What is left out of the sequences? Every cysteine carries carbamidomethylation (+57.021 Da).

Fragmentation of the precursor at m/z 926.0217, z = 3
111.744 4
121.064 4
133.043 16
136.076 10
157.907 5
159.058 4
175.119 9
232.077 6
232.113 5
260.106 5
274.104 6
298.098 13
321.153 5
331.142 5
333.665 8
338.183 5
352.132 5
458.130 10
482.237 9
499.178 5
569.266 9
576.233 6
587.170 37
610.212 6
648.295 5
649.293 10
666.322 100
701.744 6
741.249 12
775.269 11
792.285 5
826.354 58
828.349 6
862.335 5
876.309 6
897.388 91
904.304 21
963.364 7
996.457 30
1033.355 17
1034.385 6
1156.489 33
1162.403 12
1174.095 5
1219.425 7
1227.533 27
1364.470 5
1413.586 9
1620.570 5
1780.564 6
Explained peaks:
175.119	y1
338.183	y2
482.237	y4
569.266	y5
666.322	y6
333.665	y6++
826.354	y7
897.388	y8
996.457	y9
1156.489	y10
1227.533	y11
1413.586	y13
298.098	b2
458.130	b3
587.170	b4
741.249	b6
904.304	b7
1033.355	b8
1162.403	b9
1219.425	b10
610.212	b10++
775.269	b14++
1620.570	b15
321.153	y2-NH3
649.293	y6-NH3
701.744	b13-H2O++
133.043	a1
876.309	a7
232.077	int(AC)
232.113	int(CV-CO)
260.106	int(CV)
274.104	int(SGE)
331.142	int(ACV)
576.233	int(PGYEE)
136.076	Imm-Y
Possible sequences:
1. CHCEPGYEEGGSGEACVACPSGSYR | firm
Modified residues: only the fixed ones
Molecular formula: C110H162N34O43S4
Theoretical neutral mass: 2775.0418 Da
Mass error: +0.5 ppm
Matched intensity: 89%
Cleavages seen: 19 of 24
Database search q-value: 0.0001
Species: Homo sapiens
Neutral mass: 2775.043 Da
Residues the ladder does not order: C1-H2, P5-G6, G11-S12, G13-E14, G22-S23

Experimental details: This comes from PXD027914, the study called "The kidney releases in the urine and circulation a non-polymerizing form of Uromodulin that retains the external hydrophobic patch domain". Species sampled: Homo sapiens. Conditions of this sample: material: urine; method: Orbitrap Exploris 480, FAIMS 3 compensation voltages, 180 min gradient. Digestion enzyme: trypsin. These are HCD spectra.